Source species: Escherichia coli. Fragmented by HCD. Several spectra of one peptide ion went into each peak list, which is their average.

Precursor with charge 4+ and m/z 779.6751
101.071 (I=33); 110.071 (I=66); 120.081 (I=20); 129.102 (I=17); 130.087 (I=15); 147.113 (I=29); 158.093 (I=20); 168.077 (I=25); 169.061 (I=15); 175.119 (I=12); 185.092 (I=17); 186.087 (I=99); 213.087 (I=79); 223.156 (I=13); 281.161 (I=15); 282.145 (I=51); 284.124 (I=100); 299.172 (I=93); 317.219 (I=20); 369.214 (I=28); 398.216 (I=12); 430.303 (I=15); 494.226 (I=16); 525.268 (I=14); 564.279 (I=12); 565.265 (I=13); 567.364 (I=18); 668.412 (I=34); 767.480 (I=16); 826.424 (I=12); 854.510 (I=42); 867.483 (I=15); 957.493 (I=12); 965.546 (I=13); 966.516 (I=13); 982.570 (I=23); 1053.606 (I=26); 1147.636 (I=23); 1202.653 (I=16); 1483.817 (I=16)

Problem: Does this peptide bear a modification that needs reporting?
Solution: The answer is no.

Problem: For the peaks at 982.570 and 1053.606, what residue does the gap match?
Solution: Between the peaks lies a gap of 71.036, matching alanine (A), for which the residue mass is 71.037.

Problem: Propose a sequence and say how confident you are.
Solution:
  QGLPDAIQAEVFLHLTESLAQSVTHIAVK: 0.99

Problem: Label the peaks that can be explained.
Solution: 101.071 [a1] | 110.071 [imm. H] | 120.081 [imm. F] | 129.102 [y1-18] | 130.087 [y1-17] | 147.113 [y1] | 158.093 [a2] | 168.077 [b2-18] | 169.061 [b2-17] | 185.092 [internal PD-28] | 186.087 [b2] | 213.087 [internal PD] | 281.161 [b3-18] | 282.145 [b3-17] | 284.124 [internal PDA] | 299.172 [b3] | 317.219 [y3] | 398.216 [internal FLH] | 430.303 [y4] | 494.226 [b5-17] | 525.268 [internal PDAIQ] | 564.279 [b6-18] | 565.265 [b6-17] | 567.364 [y5] | 668.412 [y6] | 767.480 [y7] | 854.510 [y8] | 965.546 [y9-17] | 982.570 [y9] | 1053.606 [y10] | 1202.653 [y22-17^2] | 1483.817 [y14]

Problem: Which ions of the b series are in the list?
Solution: b2 and b3.

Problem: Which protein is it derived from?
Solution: Iron-sulfur cluster assembly protein SufD (sufD, P77689), residues 115 to 143.